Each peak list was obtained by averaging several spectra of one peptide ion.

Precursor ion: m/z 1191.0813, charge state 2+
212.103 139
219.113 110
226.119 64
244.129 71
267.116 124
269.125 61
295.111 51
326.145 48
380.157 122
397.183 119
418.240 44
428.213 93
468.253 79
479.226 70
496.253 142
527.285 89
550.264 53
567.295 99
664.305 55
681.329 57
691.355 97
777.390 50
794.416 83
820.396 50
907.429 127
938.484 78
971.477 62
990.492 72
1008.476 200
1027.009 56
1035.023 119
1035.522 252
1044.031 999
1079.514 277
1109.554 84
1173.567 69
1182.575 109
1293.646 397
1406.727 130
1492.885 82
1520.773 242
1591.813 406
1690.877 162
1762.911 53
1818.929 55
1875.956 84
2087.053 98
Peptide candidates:
1. YMPNGGAVANITLATSESWRDK | high, 99%
Molecular formula: C103H161N29O34S
Source protein: Single-stranded DNA-binding protein (ssb, P0AGE0)
Protein's organism: Escherichia coli
Order not shown by the fragments: P3-N4, G6-V8, T12-L13, S18-W19, R20-K22
Explained peaks:
- 212.103: internal PN
- 244.129: y2-H2O
- 267.116: a2
- 269.125: internal PNG
- 295.111: b2
- 326.145: internal PNGG
- 397.183: internal PNGGA
- 418.240: y3
- 496.253: internal PNGGAV
- 691.355: y5
- 820.396: y6
- 907.429: y7
- 938.484: y18++
- 1008.476: y8
- 1035.023: y20-H2O++
- 1035.522: y20-NH3++
- 1044.031: y20++
- 1079.514: y9
- 1109.554: y21++
- 1182.575: precursor-NH3++
- 1293.646: y11
- 1406.727: y12
- 1520.773: y13
- 1591.813: y14
- 1818.929: y17
- 1875.956: y18
- 2087.053: y20

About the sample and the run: The biological material was derived from Escherichia coli. The technique used to fragment the peptides was HCD.